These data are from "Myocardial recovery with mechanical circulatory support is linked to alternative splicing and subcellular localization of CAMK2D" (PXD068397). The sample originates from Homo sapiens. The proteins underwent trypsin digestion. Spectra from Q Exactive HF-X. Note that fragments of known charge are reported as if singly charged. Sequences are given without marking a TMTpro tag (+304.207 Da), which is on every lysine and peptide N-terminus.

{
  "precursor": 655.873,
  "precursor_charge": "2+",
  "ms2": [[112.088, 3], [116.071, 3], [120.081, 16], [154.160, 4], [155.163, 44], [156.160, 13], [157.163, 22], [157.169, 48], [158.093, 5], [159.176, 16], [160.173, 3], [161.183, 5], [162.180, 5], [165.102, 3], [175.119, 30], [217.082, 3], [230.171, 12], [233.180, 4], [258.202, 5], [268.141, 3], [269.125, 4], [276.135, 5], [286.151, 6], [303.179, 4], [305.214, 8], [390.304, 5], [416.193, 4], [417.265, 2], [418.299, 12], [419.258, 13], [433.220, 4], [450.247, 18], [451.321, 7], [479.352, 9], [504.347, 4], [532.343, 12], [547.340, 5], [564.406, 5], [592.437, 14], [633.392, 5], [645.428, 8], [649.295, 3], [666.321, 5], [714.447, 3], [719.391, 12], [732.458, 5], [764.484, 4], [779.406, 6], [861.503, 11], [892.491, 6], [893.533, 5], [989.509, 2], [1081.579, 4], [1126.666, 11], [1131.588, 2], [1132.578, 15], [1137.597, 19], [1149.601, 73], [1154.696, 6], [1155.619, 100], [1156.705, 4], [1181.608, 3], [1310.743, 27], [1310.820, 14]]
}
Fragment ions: 175.119 = y(1)+ +R, 303.179 = y(2)+ +Q, 450.247 = y(3)+ +F, 666.321 = y(5)+ +SE, 779.406 = y(6)+ +L, 892.491 = y(7)+ +I, 419.258 = b(1)+ +N, 532.343 = b(2)+ +I, 645.428 = b(3)+ +L, 732.458 = b(4)+ +S, 861.503 = b(5)+ +E, 158.093 = y(1)-NH3+, 286.151 = y(2)-NH3+, 433.220 = y(3)-NH3+, 649.295 = y(5)-NH3+, 714.447 = b(4)-H2O+, 504.347 = a(2)+, 1310.743 = p+, 112.088 = immonium R-NH3, 120.081 = immonium F, 305.214 = whole tag
Possible identities:
#1 NILSEFQR 99%
Modifications: only the fixed ones
Formula: C52[13C]7H96N14[15N]2O17
Cleavages seen: 7 of 7
Protein match: Dystrophin (DMD, P11532)
Species: Homo sapiens